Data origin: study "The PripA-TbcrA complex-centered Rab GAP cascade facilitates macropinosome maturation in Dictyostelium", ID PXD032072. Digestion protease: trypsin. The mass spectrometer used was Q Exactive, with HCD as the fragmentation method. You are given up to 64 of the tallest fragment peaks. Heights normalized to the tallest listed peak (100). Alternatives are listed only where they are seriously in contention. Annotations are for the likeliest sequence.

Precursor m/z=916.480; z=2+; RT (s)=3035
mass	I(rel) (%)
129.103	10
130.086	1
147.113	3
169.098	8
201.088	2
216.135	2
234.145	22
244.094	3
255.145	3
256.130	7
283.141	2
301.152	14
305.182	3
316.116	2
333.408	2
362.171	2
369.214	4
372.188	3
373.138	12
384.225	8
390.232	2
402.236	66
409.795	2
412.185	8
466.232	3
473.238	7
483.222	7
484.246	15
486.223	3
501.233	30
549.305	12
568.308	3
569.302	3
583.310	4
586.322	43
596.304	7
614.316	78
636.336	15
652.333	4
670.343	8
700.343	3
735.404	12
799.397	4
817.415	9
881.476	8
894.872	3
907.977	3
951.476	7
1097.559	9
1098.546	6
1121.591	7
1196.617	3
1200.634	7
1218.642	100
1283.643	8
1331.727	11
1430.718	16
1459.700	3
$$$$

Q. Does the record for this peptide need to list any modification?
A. None to report.

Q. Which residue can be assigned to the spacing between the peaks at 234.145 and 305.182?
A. Difference 71.037, in line with alanine (A) (residue mass 71.037).

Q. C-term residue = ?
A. Lysine, written K.

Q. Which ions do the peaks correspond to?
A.
  147.113 y1+ +K
  234.145 y2+ +S
  305.182 y3+ +A
  402.236 y4+ +P
  549.305 y5+ +F
  636.336 y6+ +S
  735.404 y7+ +V
  951.476 y9+ +TD
  1121.591 y11+ +GL
  1218.642 y12+ +P
  1331.727 y13+ +I
  301.152 b3+ +KGD
  372.188 b4+ +A
  501.233 b5+ +E
  614.316 b6+ +I
  881.476 b9+ +PGL
  1097.559 b11+ +TD
  1196.617 b12+ +V
  1283.643 b13+ +S
  1430.718 b14+ +F
  129.103 y1-H2O+
  130.086 y1-NH3+
  216.135 y2-H2O+
  384.225 y4-H2O+
  1200.634 y12-H2O+
  169.098 b2-NH3+
  283.141 b3-H2O+
  483.222 b5-H2O+
  596.304 b6-H2O+
  473.238 a5+
  586.322 a6+
  201.088 int. AE
  244.094 int. GDA
  256.130 int. PAS
  316.116 int. DAE
  369.214 int. PGLT
  373.138 int. GDAE
  583.310 int. PGLTDV

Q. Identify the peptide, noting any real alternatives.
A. KGDAEIPGLTDVSFPASK [0.99]